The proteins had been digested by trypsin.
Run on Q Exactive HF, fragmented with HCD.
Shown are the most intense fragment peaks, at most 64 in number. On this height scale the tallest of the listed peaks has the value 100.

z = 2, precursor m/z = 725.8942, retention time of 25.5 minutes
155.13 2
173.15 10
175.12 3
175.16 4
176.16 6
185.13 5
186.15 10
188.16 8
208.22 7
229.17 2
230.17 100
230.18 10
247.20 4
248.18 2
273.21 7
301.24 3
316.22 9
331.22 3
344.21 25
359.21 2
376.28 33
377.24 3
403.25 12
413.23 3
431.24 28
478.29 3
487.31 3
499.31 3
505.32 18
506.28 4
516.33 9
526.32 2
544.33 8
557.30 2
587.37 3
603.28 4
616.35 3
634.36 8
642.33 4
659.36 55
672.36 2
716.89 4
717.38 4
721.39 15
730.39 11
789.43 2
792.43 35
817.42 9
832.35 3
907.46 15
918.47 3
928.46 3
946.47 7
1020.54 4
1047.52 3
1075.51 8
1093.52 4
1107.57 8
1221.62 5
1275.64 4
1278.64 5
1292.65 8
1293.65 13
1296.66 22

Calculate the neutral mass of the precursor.
1449.774 Da, which is the difference m/z − 1.00728 multiplied by 2.

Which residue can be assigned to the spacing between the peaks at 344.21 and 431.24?
They sit 87.03 apart, and that matches serine (S) (residue mass 87.03).

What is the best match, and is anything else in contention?
[TMT6plex]-NSIDASEEK[TMT6plex]
Confidence in the match: very high

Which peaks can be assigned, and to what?
230.17 [cleaved tag], 316.22 [a1], 344.21 [b1], 376.28 [y1], 403.25 [a2], 413.23 [b2-H2O], 431.24 [b2], 487.31 [y2-H2O], 505.32 [y2], 516.33 [a3], 526.32 [b3-H2O], 544.33 [b3], 616.35 [y3-H2O], 634.36 [y3], 642.33 [b4-NH3], 659.36 [b4], 716.89 [p-H2O^2], 717.38 [p-NH3^2], 721.39 [y4], 730.39 [b5], 789.43 [a6], 792.43 [y5], 817.42 [b6], 907.46 [y6], 918.47 [a7], 928.46 [b7-H2O], 946.47 [b7], 1020.54 [y7], 1047.52 [a8], 1075.51 [b8], 1107.57 [y8]

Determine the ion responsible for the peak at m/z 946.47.
The peak at m/z 946.47 belongs to b7, i.e. the first 7 residues (NSIDASE), charge 1+.